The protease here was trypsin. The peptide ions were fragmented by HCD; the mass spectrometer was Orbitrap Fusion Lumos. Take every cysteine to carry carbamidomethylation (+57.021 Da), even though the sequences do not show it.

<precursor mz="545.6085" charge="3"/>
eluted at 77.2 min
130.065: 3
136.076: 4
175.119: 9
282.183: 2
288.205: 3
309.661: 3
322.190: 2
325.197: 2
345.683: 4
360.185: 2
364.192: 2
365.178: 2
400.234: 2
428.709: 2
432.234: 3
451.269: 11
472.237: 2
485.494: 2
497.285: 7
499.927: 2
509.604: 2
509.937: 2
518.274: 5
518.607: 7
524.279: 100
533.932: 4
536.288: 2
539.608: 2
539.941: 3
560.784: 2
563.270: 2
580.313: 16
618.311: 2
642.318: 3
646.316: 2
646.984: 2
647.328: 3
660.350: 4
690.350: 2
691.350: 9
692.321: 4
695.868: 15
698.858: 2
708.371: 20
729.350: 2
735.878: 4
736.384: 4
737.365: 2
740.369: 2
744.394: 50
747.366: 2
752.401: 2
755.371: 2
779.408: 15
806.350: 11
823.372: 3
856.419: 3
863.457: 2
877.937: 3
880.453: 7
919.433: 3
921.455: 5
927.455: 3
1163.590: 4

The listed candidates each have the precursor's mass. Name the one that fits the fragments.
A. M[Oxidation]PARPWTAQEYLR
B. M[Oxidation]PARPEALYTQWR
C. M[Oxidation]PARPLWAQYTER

Answer: A, M[Oxidation]PARPWTAQEYLR.

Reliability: 0.99
Peaks accounted for: 175.12 is y1 +R; 288.21 is y2 +L; 451.27 is y3 +Y; 580.31 is y4 +E; 708.37 is y5 +Q; 779.41 is y6 +A; 880.45 is y7 +T; 1163.59 is y9 +PW; 660.35 is y10(2+) +R; 695.87 is y11(2+) +A; 744.39 is y12(2+) +P; 472.24 is b4; 755.37 is b6 +PW; 856.42 is b7 +T; 428.71 is b7(2+); 927.46 is b8 +A; 691.35 is y5-NH3; 345.68 is y5-H2O(2+); 735.88 is y12-NH3(2+); 737.37 is b6-H2O; 863.46 is b8-CH4SO; 524.28 is prec-CH4SO(3+); 539.61 is prec-H2O(3+); 539.94 is prec-NH3(3+); 325.20 is PAR internal; 136.08 is imm Y; 736.38 is y12-NH3(2+) isotope